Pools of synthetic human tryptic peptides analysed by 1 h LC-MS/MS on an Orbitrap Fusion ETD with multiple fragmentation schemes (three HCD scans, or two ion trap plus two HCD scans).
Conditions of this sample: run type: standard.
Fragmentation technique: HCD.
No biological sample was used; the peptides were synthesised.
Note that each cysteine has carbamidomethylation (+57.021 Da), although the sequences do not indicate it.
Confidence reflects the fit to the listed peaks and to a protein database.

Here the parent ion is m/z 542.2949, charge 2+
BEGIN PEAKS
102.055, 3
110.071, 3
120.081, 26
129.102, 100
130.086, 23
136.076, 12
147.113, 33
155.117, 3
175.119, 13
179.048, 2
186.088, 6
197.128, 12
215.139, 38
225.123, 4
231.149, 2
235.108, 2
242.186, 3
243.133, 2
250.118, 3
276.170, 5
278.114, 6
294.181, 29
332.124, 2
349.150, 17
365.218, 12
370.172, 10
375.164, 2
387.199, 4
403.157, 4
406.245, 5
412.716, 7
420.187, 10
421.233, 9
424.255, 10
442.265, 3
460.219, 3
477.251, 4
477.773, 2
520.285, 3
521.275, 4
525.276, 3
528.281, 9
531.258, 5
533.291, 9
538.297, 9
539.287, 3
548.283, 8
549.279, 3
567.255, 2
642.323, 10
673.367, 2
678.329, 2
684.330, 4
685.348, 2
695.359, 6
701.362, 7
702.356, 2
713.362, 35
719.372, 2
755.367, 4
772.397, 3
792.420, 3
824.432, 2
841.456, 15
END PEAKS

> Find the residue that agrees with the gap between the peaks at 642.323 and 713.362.
Measured gap 71.039 versus residue mass 71.037: a match to alanine (A).

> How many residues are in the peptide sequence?
Residue count: 9.

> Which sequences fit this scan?
ELKANYAFK
ID confidence: 0.99
Runners-up: none close

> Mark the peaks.
a1	102.055
imm(F)	120.081
y1-H2O	129.102
y1-NH3	130.086
imm(Y)	136.076
y1	147.113
internal-AN	186.088
a2	215.139
b2-H2O	225.123
internal-YA	235.108
internal-LK	242.186
b2	243.133
internal-NY-CO	250.118
y2-H2O	276.170
internal-NY	278.114
y2	294.181
internal-ANY	349.150
y3	365.218
b7-NH3++	387.199
y7-NH3++	412.716
internal-ANYA	420.187
y7++	421.233
b4-H2O	424.255
b4	442.265
y8++	477.773
y4	528.281
precursor-H2O++	533.291
b5-H2O	538.297
b5-NH3	539.287
y5	642.323
b6-H2O	701.362
y6	713.362
b6	719.372
b7-H2O	772.397
y7-NH3	824.432
y7	841.456

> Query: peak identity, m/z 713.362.
m/z 713.362 corresponds to y6, i.e. the last 6 residues (ANYAFK), charge 1+.

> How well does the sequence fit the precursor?
Taking 542.2953 as the calculated m/z, the error equals -0.7 ppm.